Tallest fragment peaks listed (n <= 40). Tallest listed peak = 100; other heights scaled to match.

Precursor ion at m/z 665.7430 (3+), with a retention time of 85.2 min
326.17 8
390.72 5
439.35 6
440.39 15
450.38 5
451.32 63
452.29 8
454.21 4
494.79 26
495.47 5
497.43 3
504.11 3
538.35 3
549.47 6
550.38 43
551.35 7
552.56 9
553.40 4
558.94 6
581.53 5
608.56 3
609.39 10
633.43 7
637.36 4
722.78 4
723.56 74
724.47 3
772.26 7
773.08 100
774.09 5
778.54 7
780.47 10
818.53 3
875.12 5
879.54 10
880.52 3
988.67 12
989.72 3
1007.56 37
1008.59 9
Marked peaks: y1 451.32, y2 550.38, y4 778.54, y6 988.67, y6++ 494.79, y7++ 558.94, y8++ 608.56, b4 633.43, b5 780.47, b6 879.54, b6++ 440.39, b7 1007.56, b8++ 552.56, b9++ 609.39, b11++ 723.56, b12++ 773.08, y1 iso1 452.29, y2 iso1 551.35, b6 iso1 880.52, y6 iso1 989.72, b7 iso1 1008.59
Sequence: (+304.21)-GATVFVQPLDLVK(+304.21) 99%
Molecular formula: C81[13C]14H157N17[15N]4O24 | Calculated mass: 1994.2061 Da | Error: +0.5 ppm | Share of listed intensity explained: 84% | Bond coverage: 8 of 12 | Cleavage: one end was not made by the enzyme | Order not fixed by the main ion series: G1-V4, D10-L11

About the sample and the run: Organism(s): Homo sapiens. Recorded for this sample: material: retina (macular punch inferior to fovea); mixed in multiplex: post-mortem interval 12 h and 18 h, 7 donors; fraction: high pH fraction 32% acetonitrile. The enzyme used for digestion was trypsin. The measurements used Orbitrap Eclipse as the mass spectrometer and CID for fragmentation. Fragment m/z values are accurate only to about 0.5.